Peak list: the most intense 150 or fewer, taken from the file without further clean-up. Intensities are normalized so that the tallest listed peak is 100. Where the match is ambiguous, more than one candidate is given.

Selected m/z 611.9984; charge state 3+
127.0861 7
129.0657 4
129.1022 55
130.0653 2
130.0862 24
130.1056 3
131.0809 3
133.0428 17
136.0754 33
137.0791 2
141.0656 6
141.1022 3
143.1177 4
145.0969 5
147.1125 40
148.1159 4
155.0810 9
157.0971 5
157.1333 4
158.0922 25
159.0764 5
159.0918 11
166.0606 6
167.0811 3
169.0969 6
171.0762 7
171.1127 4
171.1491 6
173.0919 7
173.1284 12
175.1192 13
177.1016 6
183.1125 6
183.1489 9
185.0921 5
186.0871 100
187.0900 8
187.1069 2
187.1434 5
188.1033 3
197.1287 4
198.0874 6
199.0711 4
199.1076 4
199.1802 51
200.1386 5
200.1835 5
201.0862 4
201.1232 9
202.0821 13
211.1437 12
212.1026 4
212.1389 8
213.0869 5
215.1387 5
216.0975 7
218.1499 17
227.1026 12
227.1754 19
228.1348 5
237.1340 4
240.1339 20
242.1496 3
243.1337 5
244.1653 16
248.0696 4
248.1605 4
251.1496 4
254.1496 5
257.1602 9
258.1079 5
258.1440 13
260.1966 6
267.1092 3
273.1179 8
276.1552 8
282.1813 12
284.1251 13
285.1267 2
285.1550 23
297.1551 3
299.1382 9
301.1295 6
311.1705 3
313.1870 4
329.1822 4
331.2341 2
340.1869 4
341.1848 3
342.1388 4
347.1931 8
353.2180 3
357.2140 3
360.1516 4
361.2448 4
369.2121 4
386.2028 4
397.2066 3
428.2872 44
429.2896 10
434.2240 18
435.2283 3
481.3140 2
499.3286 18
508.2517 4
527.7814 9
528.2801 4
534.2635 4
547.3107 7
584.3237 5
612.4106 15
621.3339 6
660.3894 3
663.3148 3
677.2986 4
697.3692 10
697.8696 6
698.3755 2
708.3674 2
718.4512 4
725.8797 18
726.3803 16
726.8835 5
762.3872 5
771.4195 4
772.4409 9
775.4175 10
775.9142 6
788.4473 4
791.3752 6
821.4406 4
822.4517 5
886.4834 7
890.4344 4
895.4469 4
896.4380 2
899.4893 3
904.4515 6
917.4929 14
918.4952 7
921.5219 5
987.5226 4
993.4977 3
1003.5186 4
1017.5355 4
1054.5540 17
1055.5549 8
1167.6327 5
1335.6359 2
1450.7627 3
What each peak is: y1 +K (147.1125) | y2 +E (276.1552) | y3 +A (347.1931) | y4 +S (434.2240) | y5 +L (547.3107) | y6 +L (660.3894) | y7 +Q (788.4473) | y9 +HE (1054.5540) | y9++ (527.7814) | y10 +L (1167.6327) | y10++ (584.3237) | y12++ +PE (697.3692) | y13 +G (1450.7627) | y13++ (725.8797) | y14++ +V (775.4175) | b1 +(cam)-A (129.0657) | b2 +G (186.0871) | b3 +V (285.1550) | b9 (917.4929) | y1-H2O (129.1022) | y1-NH3 (130.0862) | y2-H2O (258.1440) | y3-H2O (329.1822) | y7-NH3 (771.4195) | a2 (158.0922) | a3 (257.1602) | internal-VGP (254.1496) | internal-GPE (284.1251) | internal-GVVG (313.1870) | internal-PEL (340.1869) | internal-VVGP (353.2180) | internal-GPEL (397.2066) | internal-LHEQ (508.2517) | y1-H2O isotope (130.1056) | y1 isotope (148.1159) | b2 isotope (187.0900) | internal-GPE isotope (285.1267) | y4 isotope (435.2283) | y9++ isotope (528.2801) | y12++ isotope (697.8696) | y12++ 2nd isotope (698.3755) | y13++ isotope (726.3803) | y13++ 2nd isotope (726.8835) | y14++ isotope (775.9142) | b9 isotope (918.4952) | y9 isotope (1055.5549)
First choice: (cam)-AGVVGPELHEQLLSAEK (prob. 0.90)
Formula: C80H132N22O27
Precursor mass error: +5.5 ppm
Matched intensity: 42%
Bond coverage: 15 of 16
From protein: Plectin (PLEC, Q15149)
Measured neutral mass: 1832.973 Da
Stretches of unproven order: P6-E7

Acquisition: Material from Homo sapiens was analysed. The sample was digested using trypsin. Fragmentation by HCD; spectra measured on Q Exactive.